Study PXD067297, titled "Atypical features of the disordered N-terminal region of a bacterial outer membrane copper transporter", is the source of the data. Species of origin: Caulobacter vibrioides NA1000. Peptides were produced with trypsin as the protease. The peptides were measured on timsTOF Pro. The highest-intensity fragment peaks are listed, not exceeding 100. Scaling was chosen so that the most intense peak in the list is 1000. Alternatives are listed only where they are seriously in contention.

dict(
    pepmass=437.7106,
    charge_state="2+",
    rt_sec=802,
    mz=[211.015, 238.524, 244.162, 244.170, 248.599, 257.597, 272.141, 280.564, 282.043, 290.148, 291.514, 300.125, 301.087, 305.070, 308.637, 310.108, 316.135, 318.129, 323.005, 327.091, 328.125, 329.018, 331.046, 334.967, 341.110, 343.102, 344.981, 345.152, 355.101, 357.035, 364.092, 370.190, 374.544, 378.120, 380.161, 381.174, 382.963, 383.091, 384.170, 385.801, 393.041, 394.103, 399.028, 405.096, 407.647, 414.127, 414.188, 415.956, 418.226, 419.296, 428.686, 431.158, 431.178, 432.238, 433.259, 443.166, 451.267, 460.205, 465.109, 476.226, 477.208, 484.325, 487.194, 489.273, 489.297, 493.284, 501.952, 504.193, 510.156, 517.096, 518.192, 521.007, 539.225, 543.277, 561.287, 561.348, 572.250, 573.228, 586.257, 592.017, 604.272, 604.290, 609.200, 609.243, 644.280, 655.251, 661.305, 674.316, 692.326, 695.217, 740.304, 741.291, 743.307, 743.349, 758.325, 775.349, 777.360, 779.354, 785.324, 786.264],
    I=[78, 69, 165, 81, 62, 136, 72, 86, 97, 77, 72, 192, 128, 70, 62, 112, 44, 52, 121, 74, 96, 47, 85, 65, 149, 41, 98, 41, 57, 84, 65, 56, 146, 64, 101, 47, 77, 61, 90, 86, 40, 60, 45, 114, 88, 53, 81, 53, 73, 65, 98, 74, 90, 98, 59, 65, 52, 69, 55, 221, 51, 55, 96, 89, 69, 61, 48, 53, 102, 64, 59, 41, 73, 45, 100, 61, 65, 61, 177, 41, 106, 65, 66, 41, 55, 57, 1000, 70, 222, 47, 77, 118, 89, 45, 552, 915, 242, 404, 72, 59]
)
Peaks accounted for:
290.148: y2+ +DR
476.226: y3+ +W
604.290: y4+ +Q
661.305: y5+ +G
775.349: y6+ +N
644.280: y5-NH3+
758.325: y6-NH3+
487.194: int. GQWD
Proposed peptide: VNGQWDR (0.99)
Mods: none | Mass error: -3.0 ppm | Share of listed intensity explained: 28% | Cleavages seen: 5 of 6 | Protein: Carboxypeptidase S1 (CCNA_03531, A0A0H3CDB9) | Species: Caulobacter vibrioides | Observed mass: 873.407 Da